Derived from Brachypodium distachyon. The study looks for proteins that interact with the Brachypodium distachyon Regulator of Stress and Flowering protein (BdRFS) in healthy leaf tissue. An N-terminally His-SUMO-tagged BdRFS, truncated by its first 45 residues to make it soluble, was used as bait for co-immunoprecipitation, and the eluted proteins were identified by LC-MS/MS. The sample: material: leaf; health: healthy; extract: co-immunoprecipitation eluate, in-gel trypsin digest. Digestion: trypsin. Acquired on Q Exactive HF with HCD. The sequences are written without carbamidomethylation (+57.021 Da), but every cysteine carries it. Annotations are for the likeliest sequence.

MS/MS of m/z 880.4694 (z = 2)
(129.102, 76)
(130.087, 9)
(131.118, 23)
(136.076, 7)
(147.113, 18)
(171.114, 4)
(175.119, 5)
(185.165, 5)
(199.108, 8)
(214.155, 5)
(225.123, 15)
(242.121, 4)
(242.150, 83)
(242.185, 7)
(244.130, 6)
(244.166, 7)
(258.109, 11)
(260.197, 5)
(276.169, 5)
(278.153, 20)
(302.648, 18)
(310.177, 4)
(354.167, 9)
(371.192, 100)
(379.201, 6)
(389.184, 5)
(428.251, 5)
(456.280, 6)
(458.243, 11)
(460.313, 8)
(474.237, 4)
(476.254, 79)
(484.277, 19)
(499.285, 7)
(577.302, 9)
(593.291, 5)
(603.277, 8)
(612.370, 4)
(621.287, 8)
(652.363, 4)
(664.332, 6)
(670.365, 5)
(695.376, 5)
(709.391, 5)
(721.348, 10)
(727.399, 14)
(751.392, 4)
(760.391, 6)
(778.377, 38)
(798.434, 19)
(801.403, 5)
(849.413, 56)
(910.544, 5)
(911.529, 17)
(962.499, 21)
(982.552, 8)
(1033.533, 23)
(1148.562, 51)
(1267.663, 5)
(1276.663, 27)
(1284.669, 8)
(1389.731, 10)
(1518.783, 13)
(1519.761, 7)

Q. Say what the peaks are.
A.
y1	147.11
y2	278.15
y3	379.20
y4	476.25
y5	577.30
y6	664.33
y7	721.35
y8	778.38
y9	849.41
y10	962.50
y11	1033.53
y12	1148.56
y13	1276.66
y14	1389.73
y14²⁺	695.38
y15	1518.78
b2	242.15
b3	371.19
b4	484.28
b5	612.37
b6	727.40
b7	798.43
b9	982.55
b13	1284.67
y1-H2O	129.10
y1-NH3	130.09
y4-H2O	458.24
b2-NH3	225.12
b3-NH3	354.17
b6-H2O	709.39
b13-NH3	1267.66
a2	214.16
a4	456.28
int(TP-CO)	171.11
int(TP)	199.11
int(LK)	242.19
int(KD)	244.13
int(QE)	258.11
int(LKDA)	428.25
int(QELK)	499.29

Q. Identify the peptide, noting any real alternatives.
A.
  LQELKDAIAGGSTPTMK (99%)

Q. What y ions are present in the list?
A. y1, y2, y3, y4, y5, y6, y7, y8, y9, y10, y11, y12, y13, y14 and y15.